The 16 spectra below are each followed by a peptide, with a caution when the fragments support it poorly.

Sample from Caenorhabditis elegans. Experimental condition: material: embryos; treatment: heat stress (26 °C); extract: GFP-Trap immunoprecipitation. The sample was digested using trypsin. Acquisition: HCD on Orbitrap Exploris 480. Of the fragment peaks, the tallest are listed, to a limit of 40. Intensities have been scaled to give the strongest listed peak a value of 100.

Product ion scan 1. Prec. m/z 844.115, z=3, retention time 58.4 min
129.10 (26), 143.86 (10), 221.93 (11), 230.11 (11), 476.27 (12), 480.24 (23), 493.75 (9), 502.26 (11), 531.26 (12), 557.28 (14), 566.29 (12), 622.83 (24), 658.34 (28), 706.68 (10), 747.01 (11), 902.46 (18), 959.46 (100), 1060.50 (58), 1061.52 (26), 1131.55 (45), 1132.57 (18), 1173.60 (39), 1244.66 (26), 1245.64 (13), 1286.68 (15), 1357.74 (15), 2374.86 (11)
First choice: KIDSVDPFTQLLLTPQEESIEK
How sure: 90%
Modified residues: none; From protein: Guanyl-specific ribonuclease pgl-3 (pgl-3, G5EBV6); Location: 213-234; Neutral mass: 2529.323 Da; Specificity: one end was not made by the enzyme; Order taken from the database: K1-D6, P7-F8, P15-E18, S19-K22
Marked peaks: y4 = 476.27, y8 = 959.46, y8++ = 480.24, y9 = 1060.50, y10 = 1173.60, y11 = 1286.68, b6 = 658.34, b8 = 902.46, b9++ = 502.26, b10 = 1131.55, b10++ = 566.29, b11 = 1244.66, b11++ = 622.83, b12 = 1357.74, y1-H2O = 129.10, b9-NH3++ = 493.75, b10-H2O++ = 557.28, internal-TQ = 230.11

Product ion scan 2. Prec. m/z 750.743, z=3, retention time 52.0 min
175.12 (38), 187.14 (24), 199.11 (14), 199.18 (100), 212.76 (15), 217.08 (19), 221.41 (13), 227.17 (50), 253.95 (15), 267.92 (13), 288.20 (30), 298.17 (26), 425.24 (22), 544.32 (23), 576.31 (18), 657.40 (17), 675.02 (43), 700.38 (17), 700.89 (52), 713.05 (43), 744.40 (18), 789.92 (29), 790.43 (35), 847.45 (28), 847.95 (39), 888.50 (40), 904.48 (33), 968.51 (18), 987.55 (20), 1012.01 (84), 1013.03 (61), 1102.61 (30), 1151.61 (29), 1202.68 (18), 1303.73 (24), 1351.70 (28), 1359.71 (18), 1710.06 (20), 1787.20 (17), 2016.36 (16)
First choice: LLSEIDKVAELEDHIQQLR isolated at M+1
How sure: 99%
Modified residues: none; From protein: Spindle-defective protein 5 (spd-5, P91349); Location: 215-233; Neutral mass: 2249.207 Da (M+1 peak); Order taken from the database: E4-I5, K7-V8, A9-E10, L11-H14
Marked peaks: y1 = 175.12, y2 = 288.20, y4 = 544.32, y5 = 657.40, y9 = 1151.61, y9++ = 576.31, y11 = 1351.70, y13++ = 789.92, y14++ = 847.45, y16++ = 968.51, y17++ = 1012.01, y17+++ = 675.02, b2 = 227.17, b4-H2O = 425.24, a2 = 199.18, prec-H2O+++ = 744.40, internal-SE = 217.08, y13++ M+1 = 790.43, y14++ M+1 = 847.95

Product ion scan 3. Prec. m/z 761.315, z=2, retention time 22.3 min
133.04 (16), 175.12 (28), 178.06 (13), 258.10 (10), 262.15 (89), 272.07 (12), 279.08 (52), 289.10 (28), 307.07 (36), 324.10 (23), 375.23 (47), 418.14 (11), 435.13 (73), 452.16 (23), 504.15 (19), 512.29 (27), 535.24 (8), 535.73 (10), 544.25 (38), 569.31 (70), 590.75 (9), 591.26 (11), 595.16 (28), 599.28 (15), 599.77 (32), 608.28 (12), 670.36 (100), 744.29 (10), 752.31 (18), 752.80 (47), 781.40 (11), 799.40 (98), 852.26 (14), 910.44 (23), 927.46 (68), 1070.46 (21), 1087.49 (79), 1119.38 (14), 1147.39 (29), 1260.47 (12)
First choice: C[Carbamidomethyl]YQ[Ammonia-loss]C[Carbamidomethyl]QETGHISR
How sure: 75%
Neutral mass: 1520.615 Da
Marked peaks: y1 = 175.12, y2 = 262.15, y3 = 375.23, y4 = 512.29, y5 = 569.31, y6 = 670.36, y7 = 799.40, y8 = 927.46, y9 = 1087.49, y9++ = 544.25, y10++ = 599.77, b2 = 324.10, b3 = 435.13, b4 = 595.16, b6 = 852.26, b9 = 1147.39, b10 = 1260.47, y7-H2O = 781.40, y8-NH3 = 910.44, y9-NH3 = 1070.46, y9-H2O++ = 535.24, y9-NH3++ = 535.73, y10-H2O++ = 590.75, y10-NH3++ = 591.26, a1 = 133.04, prec-H2O++ = 752.31, prec-NH3++ = 752.80, internal-QE = 258.10, internal-Q[Ammonia-loss]C[Carbamidomethyl] = 272.07, internal-C[Carbamidomethyl]Q = 289.10, internal-C[Carbamidomethyl]QE = 418.14

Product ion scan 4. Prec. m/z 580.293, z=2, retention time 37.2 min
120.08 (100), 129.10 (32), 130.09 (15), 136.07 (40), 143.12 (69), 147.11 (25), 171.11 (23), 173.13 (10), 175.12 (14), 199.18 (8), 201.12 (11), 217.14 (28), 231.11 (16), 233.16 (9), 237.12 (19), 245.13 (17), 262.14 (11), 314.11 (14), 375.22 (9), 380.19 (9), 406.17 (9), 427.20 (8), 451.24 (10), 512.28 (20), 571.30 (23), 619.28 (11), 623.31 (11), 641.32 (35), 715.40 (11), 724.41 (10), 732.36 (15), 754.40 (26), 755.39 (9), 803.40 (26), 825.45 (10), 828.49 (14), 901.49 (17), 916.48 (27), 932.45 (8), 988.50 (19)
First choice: [Glu->pyro-Glu]-EFFIEHIDK
How sure: 70%
Neutral mass: 1158.571 Da
Marked peaks: y1 = 147.11, y2 = 262.14, y3 = 375.22, y4 = 512.28, y5 = 641.32, y6 = 754.40, y7++ = 451.24, b3 = 406.17, y1-H2O = 129.10, y1-NH3 = 130.09, y5-H2O = 623.31, a2 = 231.11, internal-IEH = 380.19, F immonium = 120.08

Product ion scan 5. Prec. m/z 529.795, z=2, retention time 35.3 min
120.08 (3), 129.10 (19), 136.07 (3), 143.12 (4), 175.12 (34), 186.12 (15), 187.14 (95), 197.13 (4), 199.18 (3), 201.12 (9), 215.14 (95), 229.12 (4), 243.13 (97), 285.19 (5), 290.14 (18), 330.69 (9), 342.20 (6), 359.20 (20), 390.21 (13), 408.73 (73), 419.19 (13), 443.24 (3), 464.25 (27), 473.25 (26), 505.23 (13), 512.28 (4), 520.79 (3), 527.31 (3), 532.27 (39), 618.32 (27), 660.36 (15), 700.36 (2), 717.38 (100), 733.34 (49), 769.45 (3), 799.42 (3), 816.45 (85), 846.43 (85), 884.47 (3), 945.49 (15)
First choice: LEVGKLEDR
How sure: 99%
Modified residues: none; From protein: Tetratricopeptide SHNi-TPR domain-containing protein (nasp-2, O17687); Location: 190-198; Neutral mass: 1057.575 Da; Specificity: one end was not made by the enzyme; Order taken from the database: none
Marked peaks: y1 = 175.12, y2 = 290.14, y3 = 419.19, y4 = 532.27, y5 = 660.36, y5++ = 330.69, y6 = 717.38, y6++ = 359.20, y7 = 816.45, y7++ = 408.73, y8 = 945.49, y8++ = 473.25, b2 = 243.13, b3 = 342.20, b5 = 527.31, b7 = 769.45, b8 = 884.47, y6-NH3 = 700.36, y7-NH3 = 799.42, y8-H2O++ = 464.25, a2 = 215.14, prec-H2O++ = 520.79, internal-GK = 186.12, internal-EV-CO = 201.12, internal-EV = 229.12, internal-VGK = 285.19

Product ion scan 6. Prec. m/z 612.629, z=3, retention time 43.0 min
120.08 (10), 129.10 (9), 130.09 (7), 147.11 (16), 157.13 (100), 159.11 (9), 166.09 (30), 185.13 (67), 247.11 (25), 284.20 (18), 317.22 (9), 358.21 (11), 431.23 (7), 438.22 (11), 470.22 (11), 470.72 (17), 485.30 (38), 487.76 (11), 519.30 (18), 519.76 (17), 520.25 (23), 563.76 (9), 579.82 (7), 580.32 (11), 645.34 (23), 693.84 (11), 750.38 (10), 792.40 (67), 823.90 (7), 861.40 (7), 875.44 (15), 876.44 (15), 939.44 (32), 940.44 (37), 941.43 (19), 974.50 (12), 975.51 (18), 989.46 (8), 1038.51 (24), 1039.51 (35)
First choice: STM[Oxidation]LFLHQLFHC[Carbamidomethyl]ER isolated at M+1
How sure: 80%
Neutral mass: 1834.865 Da (M+1 peak)
Marked peaks: y6 = 861.40, y7 = 989.46, y8++ = 563.76, y10++ = 693.84, y11++ = 750.38, y12++ = 823.90, F immonium = 120.08

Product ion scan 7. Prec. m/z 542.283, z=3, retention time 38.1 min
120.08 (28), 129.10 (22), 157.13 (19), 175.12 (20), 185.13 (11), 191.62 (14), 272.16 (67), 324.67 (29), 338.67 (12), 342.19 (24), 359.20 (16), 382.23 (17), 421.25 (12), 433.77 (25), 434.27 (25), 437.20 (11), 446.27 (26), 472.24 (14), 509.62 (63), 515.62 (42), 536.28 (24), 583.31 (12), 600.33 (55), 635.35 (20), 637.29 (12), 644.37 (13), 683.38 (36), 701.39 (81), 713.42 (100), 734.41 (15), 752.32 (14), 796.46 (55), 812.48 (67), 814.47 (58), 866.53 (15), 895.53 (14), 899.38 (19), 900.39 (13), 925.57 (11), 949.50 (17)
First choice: RRS[Phospho]PVSQVVDFVR
How sure: 98%
Modified residues: phosphorylation on S3; From protein: CBS domain-containing protein (aakg-1, A0A1T5HUK9); Location: 292-304; Neutral mass: 1623.827 Da; Order taken from the database: R1-V5, S6-Q7, F11-V12
Marked peaks: y1 = 175.12, y3 = 421.25, y4 = 536.28, y5 = 635.35, y6 = 734.41, y8 = 949.50, b5++ = 338.67, b3-H3PO4 = 382.23, b3-H3PO4++ = 191.62, b7-H2O++ = 437.20, prec-H3PO4+++ = 509.62, F immonium = 120.08

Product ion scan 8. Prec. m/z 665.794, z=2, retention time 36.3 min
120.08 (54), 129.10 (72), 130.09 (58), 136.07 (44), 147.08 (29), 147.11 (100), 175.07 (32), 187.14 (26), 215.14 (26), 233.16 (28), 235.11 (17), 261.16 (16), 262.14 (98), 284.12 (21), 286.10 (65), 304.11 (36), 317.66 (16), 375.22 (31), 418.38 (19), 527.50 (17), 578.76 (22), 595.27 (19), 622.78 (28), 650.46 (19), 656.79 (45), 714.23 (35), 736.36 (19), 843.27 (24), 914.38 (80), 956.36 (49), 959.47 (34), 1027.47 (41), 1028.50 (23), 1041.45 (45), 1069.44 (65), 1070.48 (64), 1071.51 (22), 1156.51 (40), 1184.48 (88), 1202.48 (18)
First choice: SSEIC[Carbamidomethyl]DELLDK plus a sodium ion in place of a proton (+21.982 Da), site not determined
How sure: 90%
From protein: DnaJ homolog subfamily C member 10 (dnj-27, Q9XWE1); Location: 390-400; Neutral mass: 1329.573 Da
Marked peaks: y1 = 147.11, y2 = 262.14, y3 = 375.22, y7 = 914.38, y8 = 1027.47, y9 = 1156.51, y9++ = 578.76, b2 = 175.07, b3 = 304.11, b6 = 714.23, b7 = 843.27, b8 = 956.36, b9 = 1069.44, b10 = 1184.48, y1-H2O = 129.10, y1-NH3 = 130.09, b3-H2O = 286.10, a2 = 147.08, a9 = 1041.45, prec-H2O++ = 656.79

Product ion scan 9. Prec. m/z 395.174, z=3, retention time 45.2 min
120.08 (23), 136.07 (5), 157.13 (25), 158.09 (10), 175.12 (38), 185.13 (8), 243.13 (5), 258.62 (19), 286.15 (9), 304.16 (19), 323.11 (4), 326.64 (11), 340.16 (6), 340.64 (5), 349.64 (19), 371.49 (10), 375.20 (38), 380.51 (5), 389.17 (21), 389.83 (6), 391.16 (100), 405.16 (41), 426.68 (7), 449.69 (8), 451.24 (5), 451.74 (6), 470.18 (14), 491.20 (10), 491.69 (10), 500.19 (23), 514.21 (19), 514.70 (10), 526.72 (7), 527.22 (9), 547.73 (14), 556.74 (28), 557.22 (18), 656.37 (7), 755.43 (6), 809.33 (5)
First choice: ALFFYEAER + a calcium ion in place of two protons (+37.947 Da) (site open)
How sure: 90%
Neutral mass: 1182.500 Da
Marked peaks: y1 = 175.12, y2 = 304.16, y3 = 375.20, y7++ = 500.19, y8++ = 556.74, y8+++ = 371.49, b2 = 185.13, y1-NH3 = 158.09, y2-H2O = 286.15, y8-H2O++ = 547.73, a2 = 157.13, prec-H2O+++ = 389.17, F immonium = 120.08, Y immonium = 136.07

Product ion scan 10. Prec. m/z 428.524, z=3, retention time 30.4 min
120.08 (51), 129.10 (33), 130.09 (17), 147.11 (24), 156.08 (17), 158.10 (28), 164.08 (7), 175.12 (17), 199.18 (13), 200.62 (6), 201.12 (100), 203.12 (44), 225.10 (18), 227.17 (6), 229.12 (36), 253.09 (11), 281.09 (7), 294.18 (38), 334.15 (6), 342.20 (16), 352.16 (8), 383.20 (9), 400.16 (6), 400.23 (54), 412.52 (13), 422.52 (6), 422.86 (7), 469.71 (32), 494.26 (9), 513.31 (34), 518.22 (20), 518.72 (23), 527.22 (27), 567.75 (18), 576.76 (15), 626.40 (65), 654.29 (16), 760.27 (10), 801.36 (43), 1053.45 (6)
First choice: MVN[Deamidated]HFC[Carbamidomethyl]AEFK
How sure: 99%
Modified residues: deamidation on N3 and carbamidomethylation on C6; From protein: Heat shock protein hsp-1 (hsp-1, P09446); Location: 238-247; Neutral mass: 1282.550 Da; Order taken from the database: A7-E8
Marked peaks: y1 = 147.11, y2 = 294.18, y4 = 494.26, y5 = 654.29, y6 = 801.36, y7++ = 469.71, y8 = 1053.45, y8++ = 527.22, y9++ = 576.76, y1-H2O = 129.10, y1-NH3 = 130.09, y8-H2O++ = 518.22, y9-H2O++ = 567.75, a2 = 203.12, prec-H2O+++ = 422.52, internal-N[Deamidated]H-CO = 225.10, internal-N[Deamidated]H = 253.09, internal-VN[Deamidated]H = 352.16, F immonium = 120.08, prec-H2O+++ M+1 = 422.86, y8-H2O++ M+1 = 518.72

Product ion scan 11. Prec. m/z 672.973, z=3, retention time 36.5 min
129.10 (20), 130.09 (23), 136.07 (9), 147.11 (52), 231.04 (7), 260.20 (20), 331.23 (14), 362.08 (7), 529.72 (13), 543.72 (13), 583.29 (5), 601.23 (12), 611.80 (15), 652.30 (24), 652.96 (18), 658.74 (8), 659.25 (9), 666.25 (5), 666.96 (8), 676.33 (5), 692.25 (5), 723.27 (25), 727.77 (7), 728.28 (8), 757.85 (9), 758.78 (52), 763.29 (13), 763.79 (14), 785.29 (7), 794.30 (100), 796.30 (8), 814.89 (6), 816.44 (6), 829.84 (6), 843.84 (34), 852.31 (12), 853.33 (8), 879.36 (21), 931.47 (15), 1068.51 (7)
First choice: M[Oxidation]E[Dehydrated]MLYEGPHDDEAAVAIK
How sure: 50%
Not ruled out: ME[Dehydrated]M[Oxidation]LYEGPHDDEAAVAIK 35%
The fragments leave the site open.
From protein: Elongation factor 2 (eef-2, P29691); Location: 363-380; Neutral mass: 2015.897 Da
Marked peaks under the best match: y1 = 147.11, y2 = 260.20, y3 = 331.23, y8 = 816.44, y9 = 931.47, y10 = 1068.51, y11++ = 583.29, y12++ = 611.80, y13++ = 676.33, y14++ = 757.85, b5 = 666.25, b7 = 852.31, b9++ = 543.72, b10++ = 601.23, b11++ = 658.74, b12++ = 723.27, b13++ = 758.78, b14++ = 794.30, b15++ = 843.84, b16++ = 879.36, y1-H2O = 129.10, y1-NH3 = 130.09, b14-H2O++ = 785.29, prec-H2O+++ = 666.96, Y immonium = 136.07, b11++ M+1 = 659.25

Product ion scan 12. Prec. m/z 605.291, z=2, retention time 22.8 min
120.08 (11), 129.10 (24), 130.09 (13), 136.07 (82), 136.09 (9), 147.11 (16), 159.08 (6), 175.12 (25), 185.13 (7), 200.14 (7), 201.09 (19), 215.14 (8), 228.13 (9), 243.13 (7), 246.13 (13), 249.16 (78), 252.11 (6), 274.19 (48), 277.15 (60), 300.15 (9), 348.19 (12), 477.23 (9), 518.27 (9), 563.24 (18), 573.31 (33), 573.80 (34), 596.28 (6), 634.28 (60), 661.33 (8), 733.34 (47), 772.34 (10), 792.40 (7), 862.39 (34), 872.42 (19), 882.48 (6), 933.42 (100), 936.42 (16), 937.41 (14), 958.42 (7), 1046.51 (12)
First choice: YLAEVASED[Carbamidomethyl]R
How sure: 40%
Not ruled out: YLAEVASE[Carbamidomethyl]DR 35%
The fragments leave the site open.
Neutral mass: 1208.567 Da
Marked peaks under the best match: y1 = 175.12, y4 = 563.24, y5 = 634.28, y6 = 733.34, y7 = 862.39, y8 = 933.42, y9 = 1046.51, b2 = 277.15, b3 = 348.19, b4 = 477.23, a2 = 249.16, prec-H2O++ = 596.28, internal-AS = 159.08, internal-LA = 185.13, internal-AE = 201.09, internal-AEV = 300.15, Y immonium = 136.07

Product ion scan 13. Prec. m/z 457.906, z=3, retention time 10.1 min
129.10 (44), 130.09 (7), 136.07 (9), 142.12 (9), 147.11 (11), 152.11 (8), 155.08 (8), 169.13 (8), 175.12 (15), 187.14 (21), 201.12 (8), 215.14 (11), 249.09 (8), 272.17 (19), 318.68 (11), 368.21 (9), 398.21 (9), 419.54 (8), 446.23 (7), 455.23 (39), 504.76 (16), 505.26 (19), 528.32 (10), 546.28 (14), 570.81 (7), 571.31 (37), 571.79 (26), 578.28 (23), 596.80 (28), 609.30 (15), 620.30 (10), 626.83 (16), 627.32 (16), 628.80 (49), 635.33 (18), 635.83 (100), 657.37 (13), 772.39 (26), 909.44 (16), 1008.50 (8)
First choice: LTM[Oxidation]VHDEAGKPR isolated at M+2
How sure: 90%
Modified residues: oxidation on M3; From protein: U1 small nuclear ribonucleoprotein 70 kDa (rnp-7, Q09584); Location: 133-144; Neutral mass: 1370.696 Da (M+2 peak); Order taken from the database: A8-K10
Marked peaks: y1 = 175.12, y2 = 272.17, y5 = 528.32, y6 = 657.37, y7 = 772.39, y8 = 909.44, y8++ = 455.23, y9++ = 504.76, y10++ = 578.28, y11++ = 628.80, y11+++ = 419.54, b2 = 215.14, y8-H2O++ = 446.23, y10-CH4SO++ = 546.28, y11-CH4SO++ = 596.80, a2 = 187.14, y9++ M+1 = 505.26

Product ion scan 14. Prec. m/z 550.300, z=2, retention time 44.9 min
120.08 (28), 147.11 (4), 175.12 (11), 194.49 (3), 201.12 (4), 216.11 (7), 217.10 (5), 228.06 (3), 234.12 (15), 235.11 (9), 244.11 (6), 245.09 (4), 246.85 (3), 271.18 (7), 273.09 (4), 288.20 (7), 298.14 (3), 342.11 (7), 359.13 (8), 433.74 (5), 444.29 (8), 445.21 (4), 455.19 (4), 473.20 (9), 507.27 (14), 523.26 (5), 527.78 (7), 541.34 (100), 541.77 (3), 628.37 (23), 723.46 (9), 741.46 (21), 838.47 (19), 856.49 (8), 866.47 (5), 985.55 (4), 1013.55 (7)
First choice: NFD[Dehydrated]LSPGVLR
How sure: 85%
Modified residues: dehydration on D3; From protein: Large ribosomal subunit protein eL6 (rpl-6, P47991); Location: 13-22; Neutral mass: 1098.585 Da; Order taken from the database: G7-V8
Marked peaks: y1 = 175.12, y2 = 288.20, y4 = 444.29, y5 = 541.34, y5++ = 271.18, y6 = 628.37, y7 = 741.46, y8 = 838.47, y9 = 985.55, b3 = 359.13, y7-H2O = 723.46, b2-H2O = 244.11, b2-NH3 = 245.09, b3-NH3 = 342.11, b4-NH3 = 455.19, a2 = 234.12, internal-LS = 201.12, internal-D[Dehydrated]LS = 298.14, internal-FD[Dehydrated]LS = 445.21, F immonium = 120.08

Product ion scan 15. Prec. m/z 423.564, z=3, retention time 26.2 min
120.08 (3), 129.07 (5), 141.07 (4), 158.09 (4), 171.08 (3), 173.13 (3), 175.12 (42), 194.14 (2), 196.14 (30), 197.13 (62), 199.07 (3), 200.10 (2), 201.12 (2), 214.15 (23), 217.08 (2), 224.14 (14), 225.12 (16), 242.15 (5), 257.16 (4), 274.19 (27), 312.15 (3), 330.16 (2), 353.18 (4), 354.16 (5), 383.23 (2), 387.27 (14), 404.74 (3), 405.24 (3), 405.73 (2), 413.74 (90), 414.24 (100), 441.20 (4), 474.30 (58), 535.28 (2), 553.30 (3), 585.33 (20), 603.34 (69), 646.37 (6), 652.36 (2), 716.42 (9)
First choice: EKHAAQESIVR isolated at M+1
How sure: 99%
Modified residues: none; From protein: Liprin-alpha (syd-2, Q21049); Location: 283-293; Neutral mass: 1267.670 Da (M+1 peak); Order taken from the database: E1-Q6
Marked peaks: y1 = 175.12, y2 = 274.19, y3 = 387.27, y3++ = 194.14, y4 = 474.30, y5 = 603.34, y1-NH3 = 158.09, y2-NH3 = 257.16, y5-H2O = 585.33, internal-ESI-H2O = 312.15, internal-ESI = 330.16

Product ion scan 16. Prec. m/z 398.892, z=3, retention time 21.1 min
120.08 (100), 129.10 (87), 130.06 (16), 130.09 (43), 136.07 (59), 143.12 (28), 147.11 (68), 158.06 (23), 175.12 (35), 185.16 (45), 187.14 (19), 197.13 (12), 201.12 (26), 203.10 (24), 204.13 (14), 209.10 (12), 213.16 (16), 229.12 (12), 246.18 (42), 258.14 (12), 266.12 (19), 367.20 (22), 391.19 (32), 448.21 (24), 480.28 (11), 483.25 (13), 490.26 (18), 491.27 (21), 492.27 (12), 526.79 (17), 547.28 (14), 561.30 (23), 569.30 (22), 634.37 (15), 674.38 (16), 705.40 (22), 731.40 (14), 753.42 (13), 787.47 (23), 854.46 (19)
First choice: AAAH[Carbamidomethyl]ILAVSER
How sure: 90%
Modified residues: carbamidomethylation on H4; From protein: K Homology domain-containing protein (vgln-1, Q17832); Location: 193-203; Neutral mass: 1193.654 Da; Order taken from the database: S9-E10
Marked peaks: y1 = 175.12, y3 = 391.19, y4 = 490.26, y5 = 561.30, y6 = 674.38, y7 = 787.47, y8++ = 491.27, y9++ = 526.79, b6 = 634.37, b7 = 705.40, internal-AVS = 258.14